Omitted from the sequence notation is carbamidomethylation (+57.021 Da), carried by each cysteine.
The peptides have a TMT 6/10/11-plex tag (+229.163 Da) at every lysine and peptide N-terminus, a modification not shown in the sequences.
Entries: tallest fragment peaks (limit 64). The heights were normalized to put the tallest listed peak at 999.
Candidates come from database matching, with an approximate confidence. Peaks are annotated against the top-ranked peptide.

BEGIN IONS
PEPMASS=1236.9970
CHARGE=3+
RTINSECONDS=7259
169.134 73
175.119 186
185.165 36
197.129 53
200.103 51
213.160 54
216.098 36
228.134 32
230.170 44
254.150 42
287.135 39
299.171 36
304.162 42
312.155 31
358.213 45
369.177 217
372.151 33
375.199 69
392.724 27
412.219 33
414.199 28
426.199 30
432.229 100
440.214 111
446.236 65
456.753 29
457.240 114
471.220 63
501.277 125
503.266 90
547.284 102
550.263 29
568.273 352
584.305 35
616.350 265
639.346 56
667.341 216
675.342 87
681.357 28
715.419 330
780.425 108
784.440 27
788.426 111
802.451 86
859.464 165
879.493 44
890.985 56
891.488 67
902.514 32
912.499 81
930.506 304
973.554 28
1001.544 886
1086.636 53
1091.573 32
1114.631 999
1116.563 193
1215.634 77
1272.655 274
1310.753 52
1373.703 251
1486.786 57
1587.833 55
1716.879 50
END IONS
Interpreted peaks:
ion	m/z
y1	175.119
y2	304.162
y3	375.199
y4	446.236
y5	547.284
y6	675.342
y7	788.426
y8	859.464
y10²⁺	501.277
y11	1116.563
y12	1215.634
y13	1272.655
y14	1373.703
y15	1486.786
y16	1587.833
y17	1716.879
b2	432.229
b3	503.266
b4	616.350
b5	715.419
b6	802.451
b7	930.506
b8	1001.544
b9	1114.631
b11	1310.753
y2-NH3	287.135
y9-H2O²⁺	456.753
y9-NH3²⁺	457.240
b6-H2O	784.440
b7-H2O	912.499
a7	902.514
a8	973.554
a9	1086.636
int(PV-CO)	169.134
int(LV-CO)	185.165
int(PV)	197.129
int(QA)	200.103
int(LV)	213.160
int(SQ)	216.098
int(QV)	228.134
int(PVG)	254.150
int(AQV)	299.171
int(PVGD)	369.177
int(GDAQ)	372.151
int(DAQV)	414.199
int(PVGDA)	440.214
int(PVGDAQ)	568.273
intact tag	230.170
First choice: SDALVSQAIPVGDAQVLVETLTGVDAAALQTAAER
Conf.: 0.99
PTMs: only the fixed ones
Mass error: -2.5 ppm
Explained intensity: 88%
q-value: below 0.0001
Measured neutral mass: 3707.969 Da

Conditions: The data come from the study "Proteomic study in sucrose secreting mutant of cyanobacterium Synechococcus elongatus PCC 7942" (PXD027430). Derived from Synechococcus elongatus PCC 7942 = FACHB-805. Proteomic analysis of a Synechococcus elongatus PCC 7942 strain engineered for inducible sucrose secretion, to see how sucrose export changes the proteome. Samples were TMT-labelled and pooled, so the single run holds several conditions mixed together. Recorded for this sample: strain: PCC 7942. The protein sample was treated with trypsin for digestion. The data come from Q Exactive HF.